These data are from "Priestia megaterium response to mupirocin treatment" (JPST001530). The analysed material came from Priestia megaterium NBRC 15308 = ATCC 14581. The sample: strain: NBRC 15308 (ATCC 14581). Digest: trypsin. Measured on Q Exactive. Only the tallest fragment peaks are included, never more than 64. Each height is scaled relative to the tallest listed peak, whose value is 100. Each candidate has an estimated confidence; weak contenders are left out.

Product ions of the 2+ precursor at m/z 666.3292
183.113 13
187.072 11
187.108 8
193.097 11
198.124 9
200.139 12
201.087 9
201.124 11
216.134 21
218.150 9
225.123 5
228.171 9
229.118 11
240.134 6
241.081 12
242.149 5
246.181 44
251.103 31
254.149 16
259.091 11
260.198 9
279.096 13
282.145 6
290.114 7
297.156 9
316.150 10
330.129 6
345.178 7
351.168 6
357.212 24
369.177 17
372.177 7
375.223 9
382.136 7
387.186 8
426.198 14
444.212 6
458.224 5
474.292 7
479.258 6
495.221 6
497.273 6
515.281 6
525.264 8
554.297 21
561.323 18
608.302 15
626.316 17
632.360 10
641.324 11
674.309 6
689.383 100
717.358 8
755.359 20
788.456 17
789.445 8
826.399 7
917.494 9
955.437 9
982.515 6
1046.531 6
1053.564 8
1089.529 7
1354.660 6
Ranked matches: {"DYADLLHEDLK": 0.90}
Elemental formula: C59H90N14O21; Calculated monoisotopic mass: 1330.6405 Da; Precursor mass error: +2.5 ppm; Matched intensity: 14%; Cleavages seen: 5 of 10; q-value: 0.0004; From protein: Small ribosomal subunit protein uS3 (rpsC, A0A0B6AS60); Species: Priestia megaterium; Residues the ladder does not order: D1-Y2, D4-L6, H7-E8, L10-K11
Assigned peaks:
- 251.103: a2
- 260.198: y2
- 279.096: b2
- 357.212: y3-H2O
- 375.223: y3
- 641.324: y5
- 982.515: y8
- 1053.564: y9